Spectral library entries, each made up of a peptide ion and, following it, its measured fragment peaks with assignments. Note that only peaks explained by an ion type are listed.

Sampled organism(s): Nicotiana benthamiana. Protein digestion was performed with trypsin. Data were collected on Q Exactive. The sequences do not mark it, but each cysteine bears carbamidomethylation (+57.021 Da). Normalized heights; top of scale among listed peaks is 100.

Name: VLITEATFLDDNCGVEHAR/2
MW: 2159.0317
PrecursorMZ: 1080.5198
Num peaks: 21
175.119 37 y1
185.164 40 a2
213.159 71 b2
246.156 17 y2
302.134 18 int(TEA)
326.243 16 b3
383.212 33 y3
409.281 16 b4-H2O
512.255 32 y4
668.343 15 y6
828.385 20 y7
942.419 45 y8
974.442 16 y17^2+
1057.450 58 y9
1172.476 89 y10
1285.557 87 y11
1432.631 69 y12
1533.676 100 y13
1604.709 60 y14
1733.737 27 y15
1834.814 48 y16
Confidence: 99%

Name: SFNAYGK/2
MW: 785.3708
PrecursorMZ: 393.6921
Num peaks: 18
60.045 21 a1
84.081 40 immonium K-NH3
87.056 15 immonium N
101.108 3 immonium K
120.081 25 immonium F
129.102 51 y1-H2O
130.086 27 y1-NH3
136.076 19 immonium Y
147.113 33 y1
186.123 5 y2-H2O
204.134 24 y2
207.113 100 a2
235.107 7 b2
349.150 7 b3
367.197 15 y3
438.233 10 y4
535.250 8 y5-NH3
552.278 25 y5
Confidence: 99%

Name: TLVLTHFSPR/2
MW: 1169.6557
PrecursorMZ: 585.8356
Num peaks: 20
86.097 100 immonium L/I
110.072 37 immonium H
120.081 33 immonium F
175.119 12 y1
185.164 10 int(LV-CO)
187.144 76 a2
213.160 8 int(LV)
215.139 77 b2
314.207 26 b3
322.169 14 y5^2+
359.204 9 y3
372.693 17 y6^2+
429.236 14 y7^2+
478.769 21 y8^2+
506.273 22 y4
535.316 7 y9^2+
643.330 28 y5
744.379 44 y6
857.462 44 y7
956.531 32 y8
Confidence: 99%

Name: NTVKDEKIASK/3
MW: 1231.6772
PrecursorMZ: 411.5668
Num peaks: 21
86.097 48 immonium L/I
87.056 17 a1
88.040 19 immonium D
129.102 100 y1-H2O
130.086 15 y1-NH3
147.113 25 y1
188.103 7 a2
198.087 7 b2-H2O
216.099 6 b2
234.145 20 y2
273.684 8 y5^2+
305.183 26 y3
329.200 39 y6-H2O^2+
338.206 17 y6^2+
405.562 9 precursor-H2O^3+
418.265 27 y4
459.766 17 y8^2+
509.302 12 y9^2+
558.288 13 b5
559.824 16 y10^2+
790.431 17 y7
Confidence: 99%

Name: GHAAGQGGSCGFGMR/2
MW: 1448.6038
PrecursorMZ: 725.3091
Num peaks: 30
110.071 6 immonium H
167.092 26 a2
175.119 10 y1
195.087 100 b2
209.104 4 int(HA)
238.130 3 a3
248.114 8 b3-H2O
266.124 71 b3
309.167 3 a4
337.162 24 b4
363.180 6 y3
366.186 4 a5
394.185 8 b5
505.218 2 b6-NH3
522.240 10 b6
567.268 2 y5
696.792 8 y14^2+
716.301 4 precursor-H2O^2+
716.796 6 precursor-NH3^2+
727.293 3 y6
871.346 7 y8
928.374 35 y9
1039.401 4 y10-NH3
1056.424 12 y10
1096.416 3 y11-NH3
1113.456 45 y11
1167.467 4 y12-NH3
1184.493 46 y12
1238.493 6 y13-NH3
1255.530 61 y13
Confidence: 99%